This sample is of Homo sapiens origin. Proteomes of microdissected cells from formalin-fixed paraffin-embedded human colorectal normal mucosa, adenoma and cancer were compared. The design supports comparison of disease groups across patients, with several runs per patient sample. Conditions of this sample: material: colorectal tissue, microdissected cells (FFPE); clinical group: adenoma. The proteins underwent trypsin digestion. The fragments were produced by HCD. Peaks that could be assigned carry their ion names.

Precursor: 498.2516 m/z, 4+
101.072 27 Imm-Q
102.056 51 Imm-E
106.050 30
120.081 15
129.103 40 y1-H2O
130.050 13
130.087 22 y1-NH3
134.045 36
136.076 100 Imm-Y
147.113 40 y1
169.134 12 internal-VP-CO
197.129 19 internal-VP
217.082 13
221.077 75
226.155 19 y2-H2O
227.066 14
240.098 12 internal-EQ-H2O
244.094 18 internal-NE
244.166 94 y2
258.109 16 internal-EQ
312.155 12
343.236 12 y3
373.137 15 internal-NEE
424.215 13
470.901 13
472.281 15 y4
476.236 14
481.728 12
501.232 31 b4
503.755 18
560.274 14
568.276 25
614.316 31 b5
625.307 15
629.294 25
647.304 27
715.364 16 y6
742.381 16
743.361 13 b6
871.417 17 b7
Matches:
* KNEELEQLYQDQEVPK (very high, 99%)
PTMs: none
Chemical formula: C86H136N22O32
Mass error: +4.1 ppm
Explained intensity: 61%
Source protein: Pyridoxine-5'-phosphate oxidase (PNPO, Q9NVS9)
Stretches of unproven order: K1-E4, L8-Q10, D11-Q12